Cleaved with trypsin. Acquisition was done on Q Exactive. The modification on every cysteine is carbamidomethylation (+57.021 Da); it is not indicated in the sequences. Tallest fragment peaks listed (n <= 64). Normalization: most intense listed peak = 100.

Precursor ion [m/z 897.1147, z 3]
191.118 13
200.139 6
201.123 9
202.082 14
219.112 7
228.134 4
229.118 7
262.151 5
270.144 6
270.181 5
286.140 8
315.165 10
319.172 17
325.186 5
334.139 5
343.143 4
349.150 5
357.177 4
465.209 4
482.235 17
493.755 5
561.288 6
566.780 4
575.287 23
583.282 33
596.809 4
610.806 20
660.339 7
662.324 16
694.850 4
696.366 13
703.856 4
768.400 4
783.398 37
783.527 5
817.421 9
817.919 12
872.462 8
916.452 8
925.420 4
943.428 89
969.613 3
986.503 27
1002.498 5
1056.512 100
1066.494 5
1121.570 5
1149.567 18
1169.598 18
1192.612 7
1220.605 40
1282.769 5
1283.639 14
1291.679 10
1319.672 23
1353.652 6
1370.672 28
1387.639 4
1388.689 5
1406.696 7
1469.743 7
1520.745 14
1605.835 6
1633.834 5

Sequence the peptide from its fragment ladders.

In neutral form, the 3+ precursor at m/z 897.1147 has a mass of 2688.322 Da.

The y series is read from the C-terminus and starts from water plus a proton (19.018):
y2 262.151: +243.133 = a gap (could be D + K, or R + S, in either order)
y3 319.172: +57.021 = G
y4 482.235: +163.063 = Y
y5 583.282: +101.047 = T
y6 696.366: +113.084 = L/I
y7 783.398: +87.032 = S
y8 943.428: +160.030 = C(+57.02)
y9 1056.512: +113.084 = L/I
y10 1169.598: +113.086 = L/I
y11 1283.639: +114.041 = N
y12 1370.672: +87.033 = S
y13 1469.743: +99.071 = V
From the last y ion up to MH+: 1219.59 = a stretch that the mass alone does not identify

The b-ion series, read from the N-terminus, with a start of 1.007 (one proton):
b2 219.112: +218.105 = a gap (could be A + F, in either order)
b3 334.139: +115.027 = D
b? 662.324: +328.185 = a stretch that the mass alone does not identify
b? 872.462: +210.138 = a gap (could be L/I + P, in either order)
b? 986.503: +114.041 = N
b? 1149.567: +163.064 = Y
b? 1220.605: +71.038 = A
b? 1319.672: +99.067 = V
b? 1406.696: +87.024 = S
b? 1520.745: +114.049 = N
b? 1633.834: +113.089 = L/I

That gives (218.105 Da)D(328.185 Da)(210.138 Da)NYAVSNLLCSLTYG(243.133 Da); these steps do not settle the rest. Mass does not tell L from I, so L stands for either.

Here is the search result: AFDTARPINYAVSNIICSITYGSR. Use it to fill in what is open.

AF weighs 218.106, for the gap of 218.105.
TAR weighs 328.186, for the gap of 328.185.
PI weighs 210.137, for the gap of 210.138.
SR weighs 243.133, for the gap of 243.133.
Its calculated mass is 2688.333 Da, and the precursor gives 2688.322.

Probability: 99%
Peak identities: 1056.512 = y9, 943.428 = y8, 1220.605 = b11, 783.398 = y7, 583.282 = y5, 1370.672 = y12, 986.503 = b9, 1319.672 = b12, 575.287 = b10++, 610.806 = b11++, 1149.567 = b10, 1169.598 = y10, 319.172 = y3, 482.235 = y4, 662.324 = b6, 202.082 = internal-SN, 1520.745 = b14, 1283.639 = y11, 696.366 = y6, 191.118 = a2, 817.919 = b15++ M+1, 1291.679 = a12, 315.165 = internal-SNI, 201.123 = internal-SI, 817.421 = b15++, 872.462 = b8, 660.339 = b12++, 1192.612 = a11, 219.112 = b2, 1406.696 = b13, 1469.743 = y13, 1353.652 = y12-NH3, 1605.835 = a15, 200.139 = internal-IN-CO, 1121.570 = a10, 334.139 = b3, 1633.834 = b15, 493.755 = b9++, 262.151 = y2, 1388.689 = b13-H2O, 325.186 = internal-PIN, 349.150 = internal-NYA, 228.134 = internal-IN, 925.420 = y8-H2O, 703.856 = b13++, 465.209 = y4-NH3, 694.850 = b13-H2O++